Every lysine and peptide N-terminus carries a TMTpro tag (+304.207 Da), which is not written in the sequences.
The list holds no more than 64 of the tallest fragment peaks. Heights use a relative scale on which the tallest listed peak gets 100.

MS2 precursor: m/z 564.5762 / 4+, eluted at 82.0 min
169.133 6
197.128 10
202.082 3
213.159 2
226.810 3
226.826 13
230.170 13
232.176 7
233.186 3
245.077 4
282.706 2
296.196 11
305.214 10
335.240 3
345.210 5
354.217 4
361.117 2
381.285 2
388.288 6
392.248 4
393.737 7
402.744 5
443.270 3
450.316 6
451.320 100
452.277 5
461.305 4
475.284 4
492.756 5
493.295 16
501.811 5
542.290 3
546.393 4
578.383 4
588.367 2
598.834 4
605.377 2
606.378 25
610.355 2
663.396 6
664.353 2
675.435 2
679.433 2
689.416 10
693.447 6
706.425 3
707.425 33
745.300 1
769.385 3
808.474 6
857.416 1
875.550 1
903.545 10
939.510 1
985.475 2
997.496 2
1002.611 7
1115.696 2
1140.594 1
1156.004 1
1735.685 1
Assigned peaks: 169.133 -> int. PV-CO; 197.128 -> int. PV; 202.082 -> int. SN; 213.159 -> int. VI; 245.077 -> int. DE; 282.706 -> y_2²⁺; 296.196 -> int. PVV; 305.214 -> intact tag; 361.117 -> int. NMD; 392.248 -> b_1; 451.320 -> y_1; 475.284 -> b_2-H2O; 493.295 -> b_2; 546.393 -> y_2-H2O; 578.383 -> a_3; 588.367 -> b_3-H2O; 606.378 -> b_3; 610.355 -> int. PVVISN; 675.435 -> y_3-H2O; 679.433 -> a_4; 689.416 -> b_4-H2O; 693.447 -> y_3; 707.425 -> b_4; 808.474 -> y_4; 875.550 -> a_6; 903.545 -> b_6; 939.510 -> y_5; 1002.611 -> b_7; 1115.696 -> b_8; 1140.594 -> y_7
Possible peptides:
- STLTPVVISNMDEIK - 0.99
Modifications: only the fixed ones; Elemental formula: C87[13C]14H173N19[15N]4O31S; Backbone bonds with an ion: 12 of 14; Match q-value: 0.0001

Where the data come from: Protease used: trypsin. Instrument for these spectra: Orbitrap Fusion Lumos.